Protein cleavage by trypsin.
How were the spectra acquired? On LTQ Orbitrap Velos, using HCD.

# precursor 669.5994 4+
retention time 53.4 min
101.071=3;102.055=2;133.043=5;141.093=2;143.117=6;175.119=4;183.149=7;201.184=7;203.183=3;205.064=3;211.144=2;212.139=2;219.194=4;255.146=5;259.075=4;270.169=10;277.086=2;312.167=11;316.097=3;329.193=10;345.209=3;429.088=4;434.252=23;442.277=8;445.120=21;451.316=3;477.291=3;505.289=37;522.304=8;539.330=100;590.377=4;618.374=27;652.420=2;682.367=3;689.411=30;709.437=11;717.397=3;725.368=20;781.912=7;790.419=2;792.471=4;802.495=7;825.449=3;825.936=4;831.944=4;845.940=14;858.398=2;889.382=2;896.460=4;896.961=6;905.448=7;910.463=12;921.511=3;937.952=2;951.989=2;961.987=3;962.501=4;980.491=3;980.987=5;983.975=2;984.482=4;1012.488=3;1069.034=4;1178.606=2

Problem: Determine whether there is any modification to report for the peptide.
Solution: Yes. On the peptide: an iTRAQ 8-plex tag on the N-terminus, carbamidomethylation on C6 and oxidation on M14.

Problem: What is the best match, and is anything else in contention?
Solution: [iTRAQ8plex]-EALALC[Carbamidomethyl]TDRDLQEM[Oxidation]GIPLGPR 0.99

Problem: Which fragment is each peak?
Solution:
  101.071 imm. Q
  102.055 imm. E
  133.043 imm. C(cam)
  175.119 y1
  183.149 internal-IP-28
  205.064 internal-M[Oxidation]G
  211.144 internal-IP
  255.146 y2-17
  259.075 internal-EM[Oxidation]-18
  270.169 y5^2
  277.086 internal-EM[Oxidation]
  312.167 y3-17
  329.193 y3
  434.252 b1
  442.277 y4
  477.291 a2
  505.289 b2
  522.304 y5-17
  539.330 y5
  590.377 a3
  618.374 b3
  652.420 y6
  689.411 b4
  709.437 y7
  725.368 b10^2
  781.912 b11^2
  792.471 y8-64
  802.495 b5
  845.940 b12^2
  910.463 b13^2
  921.511 y9-64
  983.975 b14^2
  984.482 b14^2 M+1
  1012.488 b15^2
  1069.034 b16^2
  1178.606 b8

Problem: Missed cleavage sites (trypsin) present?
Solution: Yes, 1: after R9.

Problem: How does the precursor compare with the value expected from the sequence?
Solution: The mass error is -1.5 ppm, as the calculated m/z is 669.6004.